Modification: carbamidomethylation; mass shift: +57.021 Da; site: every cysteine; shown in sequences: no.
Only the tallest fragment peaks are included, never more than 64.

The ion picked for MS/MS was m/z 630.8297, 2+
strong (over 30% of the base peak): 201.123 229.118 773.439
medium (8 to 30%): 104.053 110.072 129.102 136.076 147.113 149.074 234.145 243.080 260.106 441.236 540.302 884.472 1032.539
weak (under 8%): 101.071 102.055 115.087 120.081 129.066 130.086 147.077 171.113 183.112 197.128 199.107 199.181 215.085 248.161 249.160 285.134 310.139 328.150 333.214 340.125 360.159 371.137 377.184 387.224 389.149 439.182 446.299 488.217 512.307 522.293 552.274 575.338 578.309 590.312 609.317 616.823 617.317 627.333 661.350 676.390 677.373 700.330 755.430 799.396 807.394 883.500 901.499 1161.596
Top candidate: VEMQPTELVSK [0.99]
Modifications: none | Elemental formula: C54H93N13O19S | Calculated mass: 1259.6431 Da | Share of listed intensity explained: 75% | Backbone bonds with an ion: 9 of 10 | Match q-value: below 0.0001 | Protein match: Band 4.1-like protein 2 (EPB41L2, O43491) | Observed mass: 1259.645 Da | Residues whose order the peaks leave open: V1-E2
Fragment matches: [(101.071, "imm. Q"), (102.055, "imm. E"), (104.053, "imm. M"), (129.102, "y1-H2O"), (130.086, "y1-NH3"), (147.113, "y1"), (171.113, "internal PT-CO"), (199.107, "internal PT"), (201.123, "a2"), (229.118, "b2"), (234.145, "y2"), (260.106, "internal MQ"), (310.139, "internal PTE-H2O"), (328.150, "internal PTE"), (333.214, "y3"), (360.159, "b3"), (371.137, "internal EMQ-H2O"), (387.224, "y7(2+)"), (389.149, "internal EMQ"), (441.236, "internal PTEL"), (446.299, "y4"), (488.217, "b4"), (540.302, "internal PTELV"), (575.338, "y5"), (627.333, "internal PTELVS"), (676.390, "y6"), (755.430, "y7-H2O"), (773.439, "y7"), (884.472, "y8-NH3"), (901.499, "y8"), (1032.539, "y9")]

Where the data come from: Organism(s): Homo sapiens. Digest: trypsin. Dissociation method: HCD.